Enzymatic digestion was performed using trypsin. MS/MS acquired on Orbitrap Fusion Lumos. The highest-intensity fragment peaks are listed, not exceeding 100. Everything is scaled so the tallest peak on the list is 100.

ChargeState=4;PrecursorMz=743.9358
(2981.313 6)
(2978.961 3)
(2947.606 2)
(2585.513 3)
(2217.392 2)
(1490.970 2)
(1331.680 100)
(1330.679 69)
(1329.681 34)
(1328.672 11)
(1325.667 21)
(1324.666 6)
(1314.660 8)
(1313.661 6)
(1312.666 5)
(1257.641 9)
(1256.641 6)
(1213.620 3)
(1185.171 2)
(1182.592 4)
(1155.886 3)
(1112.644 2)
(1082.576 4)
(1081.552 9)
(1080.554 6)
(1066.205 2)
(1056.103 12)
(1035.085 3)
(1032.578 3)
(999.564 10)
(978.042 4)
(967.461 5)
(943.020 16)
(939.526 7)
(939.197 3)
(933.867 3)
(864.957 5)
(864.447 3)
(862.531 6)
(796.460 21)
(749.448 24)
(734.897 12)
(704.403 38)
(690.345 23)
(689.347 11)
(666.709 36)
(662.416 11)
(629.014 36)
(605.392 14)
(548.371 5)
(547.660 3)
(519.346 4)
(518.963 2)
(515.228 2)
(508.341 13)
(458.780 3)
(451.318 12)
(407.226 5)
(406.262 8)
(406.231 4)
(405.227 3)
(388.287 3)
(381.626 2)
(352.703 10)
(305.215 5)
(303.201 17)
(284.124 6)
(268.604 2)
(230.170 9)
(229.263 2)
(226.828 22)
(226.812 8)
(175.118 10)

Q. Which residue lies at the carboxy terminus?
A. The residue is lysine (K).

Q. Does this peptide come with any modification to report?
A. Yes. Modification list: a TMTpro tag on the N-terminus, a TMTpro tag on K8 and a TMTpro tag on K18.

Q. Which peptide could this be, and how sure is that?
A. (+304.21)-RQDLVYEK(+304.21)EDLLISGPGK(+304.21)
Confidence in the match: confident, 99%
Other candidates: none

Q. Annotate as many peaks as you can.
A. 303.201 y3^2+, 305.215 tag ion, 352.703 b3^2+, 451.318 y1, 458.780 b5^2+, 508.341 y2, 547.660 b8^3+, 605.392 y3, 629.014 b10^3+, 662.416 y4, 666.709 b11^3+, 704.403 b3, 749.448 y5, 862.531 y6, 943.020 b10^2+, 999.564 b11^2+, 1056.103 b12^2+, 1112.644 b13^2+

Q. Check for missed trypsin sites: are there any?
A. Total missed: 2 (after R1 and K8).

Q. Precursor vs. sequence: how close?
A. A theoretical m/z of 743.9364 puts the error at -0.8 ppm.

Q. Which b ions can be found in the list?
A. b3, b5, b8, b10, b11, b12 and b13.

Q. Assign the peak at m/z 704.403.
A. The ion b3 gives the peak at m/z 704.403; it corresponds to the first 3 residues (RQD), charge 1+.